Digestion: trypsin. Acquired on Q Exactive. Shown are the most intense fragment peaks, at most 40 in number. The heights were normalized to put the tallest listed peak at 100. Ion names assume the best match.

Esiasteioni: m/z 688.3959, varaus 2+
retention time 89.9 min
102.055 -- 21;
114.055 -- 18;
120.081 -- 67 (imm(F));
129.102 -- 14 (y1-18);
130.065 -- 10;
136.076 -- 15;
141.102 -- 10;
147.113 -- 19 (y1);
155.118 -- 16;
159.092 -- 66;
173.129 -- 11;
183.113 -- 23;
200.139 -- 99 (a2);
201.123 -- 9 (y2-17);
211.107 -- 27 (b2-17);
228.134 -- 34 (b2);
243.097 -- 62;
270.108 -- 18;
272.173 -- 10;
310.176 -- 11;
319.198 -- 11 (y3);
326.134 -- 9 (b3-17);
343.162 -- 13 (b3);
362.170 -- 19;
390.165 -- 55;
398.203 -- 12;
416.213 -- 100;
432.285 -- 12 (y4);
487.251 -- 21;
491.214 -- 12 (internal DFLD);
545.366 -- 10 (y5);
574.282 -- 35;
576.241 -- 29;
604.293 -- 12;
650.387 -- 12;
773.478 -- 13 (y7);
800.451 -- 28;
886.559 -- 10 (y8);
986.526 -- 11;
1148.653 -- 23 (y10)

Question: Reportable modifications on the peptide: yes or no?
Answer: None to report.

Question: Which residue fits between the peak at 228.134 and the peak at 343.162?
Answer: Measured gap 115.028 versus residue mass 115.027: a match to aspartate (D).

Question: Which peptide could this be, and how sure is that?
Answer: {"NIDFLDILLTAK": "high"}

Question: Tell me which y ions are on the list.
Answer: y1, y3, y4, y5, y7, y8 and y10.

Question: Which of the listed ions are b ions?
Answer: b2 and b3.